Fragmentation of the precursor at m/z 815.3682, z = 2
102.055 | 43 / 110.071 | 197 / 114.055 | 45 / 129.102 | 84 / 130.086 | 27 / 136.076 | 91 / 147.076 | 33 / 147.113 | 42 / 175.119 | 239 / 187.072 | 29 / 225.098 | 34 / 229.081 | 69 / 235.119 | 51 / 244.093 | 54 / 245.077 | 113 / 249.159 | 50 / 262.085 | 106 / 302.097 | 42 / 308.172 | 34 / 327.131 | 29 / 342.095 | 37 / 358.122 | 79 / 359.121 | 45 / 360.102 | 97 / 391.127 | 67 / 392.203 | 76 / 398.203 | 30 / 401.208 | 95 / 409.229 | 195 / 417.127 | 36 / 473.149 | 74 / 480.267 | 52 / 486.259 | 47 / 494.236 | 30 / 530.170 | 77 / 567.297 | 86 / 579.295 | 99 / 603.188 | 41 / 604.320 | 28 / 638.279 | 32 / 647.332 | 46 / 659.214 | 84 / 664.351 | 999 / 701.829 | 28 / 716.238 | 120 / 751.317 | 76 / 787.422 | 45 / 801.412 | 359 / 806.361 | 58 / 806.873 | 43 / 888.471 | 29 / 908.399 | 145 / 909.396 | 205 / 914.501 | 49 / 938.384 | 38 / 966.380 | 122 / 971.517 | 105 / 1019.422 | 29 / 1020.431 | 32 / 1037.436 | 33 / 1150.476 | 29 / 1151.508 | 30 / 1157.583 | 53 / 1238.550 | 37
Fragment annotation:
mz,ion
175.12,y1
409.23,y3
480.27,y4
567.30,y5
664.35,y6
801.41,y7
401.21,y7(2+)
914.50,y8
971.52,y9
486.26,y9(2+)
1157.58,y11
579.30,y11(2+)
114.06,b1
229.08,b2
358.12,b3
473.15,b4
530.17,b5
659.21,b6
716.24,b7
966.38,b9
1150.48,b11
392.20,y3-NH3
647.33,y6-NH3
938.38,a9
806.36,prec-H2O(2+)
187.07,internal GE
235.12,internal HP
244.09,internal GEG
245.08,internal DE
302.10,internal EDG
308.17,internal GIH
342.10,internal DED-H2O
359.12,internal DGEG
360.10,internal DED
417.13,internal DEDG
102.06,imm(E)
110.07,imm(H)
Proposed sequence: [+42.0106]-ADEDGEGIHPSAPHR 0.99
Mods: acetylation on the N-terminus
Error: +2.4 ppm
Taxon: Homo sapiens
Precursor neutral mass: 1628.722 Da
Order not shown by the fragments: P13-H14

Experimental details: The sample under study is from Homo sapiens. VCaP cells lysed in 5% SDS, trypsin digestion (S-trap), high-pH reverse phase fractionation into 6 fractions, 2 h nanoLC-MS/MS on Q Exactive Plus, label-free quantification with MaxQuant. The enzyme used for digestion was trypsin. Measured on Q Exactive Plus (HCD).